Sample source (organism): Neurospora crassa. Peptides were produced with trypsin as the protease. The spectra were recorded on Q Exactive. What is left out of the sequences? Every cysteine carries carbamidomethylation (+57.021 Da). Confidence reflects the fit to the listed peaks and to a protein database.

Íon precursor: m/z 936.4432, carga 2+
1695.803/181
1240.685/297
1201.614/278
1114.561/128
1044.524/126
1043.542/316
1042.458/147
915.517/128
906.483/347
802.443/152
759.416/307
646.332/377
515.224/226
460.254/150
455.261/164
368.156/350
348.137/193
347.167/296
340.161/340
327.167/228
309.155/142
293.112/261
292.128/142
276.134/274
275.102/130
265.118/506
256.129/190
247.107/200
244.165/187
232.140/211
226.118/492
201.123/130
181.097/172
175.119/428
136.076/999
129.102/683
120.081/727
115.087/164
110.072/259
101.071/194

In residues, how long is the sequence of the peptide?
15 residues long.

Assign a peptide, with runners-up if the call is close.
EYYNTSAHFLWIGDR
Certainty: confident

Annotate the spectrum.
y1 +R: 175.119
y3 +GD: 347.167
y4 +I: 460.254
y5 +W: 646.332
y6 +L: 759.416
y7 +F: 906.483
y8 +H: 1043.542
y10 +SA: 1201.614
b2 +EY: 293.112
b2-H2O: 275.102
a2: 265.118
imm H: 110.072
imm F: 120.081
imm Y: 136.076

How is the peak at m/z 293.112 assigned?
The identity of the m/z 293.112 peak is b2: the first 2 residues (EY), charge 1+.

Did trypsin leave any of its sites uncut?
Zero.